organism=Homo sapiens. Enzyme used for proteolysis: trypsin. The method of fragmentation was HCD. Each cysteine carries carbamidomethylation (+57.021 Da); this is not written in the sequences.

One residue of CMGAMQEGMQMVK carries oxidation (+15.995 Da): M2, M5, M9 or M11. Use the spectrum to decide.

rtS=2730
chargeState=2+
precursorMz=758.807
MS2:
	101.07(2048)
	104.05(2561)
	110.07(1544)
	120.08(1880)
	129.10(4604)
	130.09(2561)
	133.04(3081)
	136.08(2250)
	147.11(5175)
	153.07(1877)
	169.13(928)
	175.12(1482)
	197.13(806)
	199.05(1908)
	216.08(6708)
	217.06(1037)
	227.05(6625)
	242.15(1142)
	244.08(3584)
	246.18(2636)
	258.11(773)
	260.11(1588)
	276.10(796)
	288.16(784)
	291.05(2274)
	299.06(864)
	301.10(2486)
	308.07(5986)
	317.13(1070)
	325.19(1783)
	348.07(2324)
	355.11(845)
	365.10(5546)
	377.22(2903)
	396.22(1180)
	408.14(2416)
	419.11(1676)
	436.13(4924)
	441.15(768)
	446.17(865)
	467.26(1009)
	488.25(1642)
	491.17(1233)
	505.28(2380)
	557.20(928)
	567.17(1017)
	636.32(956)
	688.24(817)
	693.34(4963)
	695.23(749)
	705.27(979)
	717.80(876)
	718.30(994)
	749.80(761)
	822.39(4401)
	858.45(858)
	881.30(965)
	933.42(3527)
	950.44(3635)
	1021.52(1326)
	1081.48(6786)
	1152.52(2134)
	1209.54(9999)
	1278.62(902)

The peptide is CM(ox)GAMQEGMQMVK; the site is M2. Agreement with b2 at 308.07, y9 at 1081.48 and y11 at 1209.54 is found for M2 but not for M5. Placement on M2 fits b2 at 308.07, y9 at 1081.48 and y11 at 1209.54; placement on M9 does not. On the basis of b2 at 308.07, y9 at 1081.48 and y11 at 1209.54, the site that fits is M2, not M11.

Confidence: 99%
Fragment matches:
- imm Q, 101.07
- imm M, 104.05
- y1-H2O, 129.10
- y1-NH3, 130.09
- a1, 133.04
- y1, 147.11
- b2-CH4SO, 244.08
- y2, 246.18
- int QE, 258.11
- int MQ, 260.11
- int M(ox)GA, 276.10
- b3-CH4SO, 301.10
- b2, 308.07
- int GMQ, 317.13
- b3, 365.10
- y3, 377.22
- a4, 408.14
- b4, 436.13
- int MQEG, 446.17
- y4-NH3, 488.25
- y4, 505.28
- b5, 567.17
- y5, 636.32
- y6, 693.34
- b6, 695.23
- prec-H2O²⁺, 749.80
- y7, 822.39
- b8, 881.30
- y8-NH3, 933.42
- y8, 950.44
- y9, 1081.48
- y10, 1152.52
- y11, 1209.54